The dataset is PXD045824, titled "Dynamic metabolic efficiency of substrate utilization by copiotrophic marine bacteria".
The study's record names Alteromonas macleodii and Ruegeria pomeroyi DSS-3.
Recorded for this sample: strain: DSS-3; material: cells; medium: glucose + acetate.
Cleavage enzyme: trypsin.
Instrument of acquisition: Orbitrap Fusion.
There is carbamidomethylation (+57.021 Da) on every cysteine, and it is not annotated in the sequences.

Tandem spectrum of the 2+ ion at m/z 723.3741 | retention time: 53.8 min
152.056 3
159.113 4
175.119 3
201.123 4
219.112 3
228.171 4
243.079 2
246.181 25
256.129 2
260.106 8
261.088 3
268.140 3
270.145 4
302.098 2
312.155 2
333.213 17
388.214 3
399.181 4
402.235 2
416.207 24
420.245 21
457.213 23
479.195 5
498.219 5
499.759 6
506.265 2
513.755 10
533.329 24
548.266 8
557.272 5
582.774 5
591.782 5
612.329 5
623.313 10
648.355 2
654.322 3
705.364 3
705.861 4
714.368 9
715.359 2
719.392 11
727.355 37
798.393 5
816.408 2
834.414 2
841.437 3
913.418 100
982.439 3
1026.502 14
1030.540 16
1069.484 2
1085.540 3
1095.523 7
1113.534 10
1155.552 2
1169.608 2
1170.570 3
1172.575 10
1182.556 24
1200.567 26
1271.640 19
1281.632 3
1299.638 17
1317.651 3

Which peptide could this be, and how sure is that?
MQRPVDADISSVK, 0.99

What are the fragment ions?
246.181 (y(2)), 333.213 (y(3)), 420.245 (y(4)), 533.329 (y(5)), 648.355 (y(6)), 719.392 (y(7)), 834.414 (y(8)), 1030.540 (y(10)), 260.106 (b(2)), 416.207 (b(3)), 612.329 (b(5)), 727.355 (b(6)), 798.393 (b(7)), 913.418 (b(8)), 457.213 (b(8)++), 1026.502 (b(9)), 513.755 (b(9)++), 1113.534 (b(10)), 557.272 (b(10)++), 1200.567 (b(11)), 1299.638 (b(12)), 228.171 (y(2)-H2O), 402.235 (y(4)-H2O), 816.408 (y(8)-H2O), 1169.608 (y(11)-NH3), 243.079 (b(2)-NH3), 399.181 (b(3)-NH3), 1095.523 (b(10)-H2O), 548.266 (b(10)-H2O++), 1182.556 (b(11)-H2O), 591.782 (b(11)-H2O++), 1281.632 (b(12)-H2O), 388.214 (a(3)), 1085.540 (a(10)), 1172.575 (a(11)), 1271.640 (a(12)), 714.368 (p-H2O++), 201.123 (internal IS), 302.098 (internal DAD), 312.155 (internal PVD), 498.219 (internal PVDAD)

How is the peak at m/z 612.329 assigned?
The m/z 612.329 peak is b(5), meaning the first 5 residues (MQRPV), charge 1+.

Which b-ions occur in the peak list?
b2, b3, b5, b6, b7, b8, b9, b10, b11 and b12.

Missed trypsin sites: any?
None were missed.